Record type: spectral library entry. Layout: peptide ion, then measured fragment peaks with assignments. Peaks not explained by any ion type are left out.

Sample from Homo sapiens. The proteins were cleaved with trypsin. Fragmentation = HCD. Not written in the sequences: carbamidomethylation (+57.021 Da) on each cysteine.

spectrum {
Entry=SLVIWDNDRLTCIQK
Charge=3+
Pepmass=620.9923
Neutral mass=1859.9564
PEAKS
101.071: 9 = imm(Q)
129.102: 23 = y1-18
130.086: 10 = y1-17
147.113: 15 = y1
159.091: 15 = imm(W)
173.128: 100 = a2
201.123: 69 = b2
257.160: 8 = y2-18
258.144: 9 = y2-17
275.171: 10 = y2
300.192: 22 = b3
548.284: 4 = y4
574.296: 9 = y9^2
716.333: 5 = y11-17^2
724.850: 57 = y11^2
781.392: 48 = y12^2
830.925: 35 = y13^2
}
Chance of being right: 99%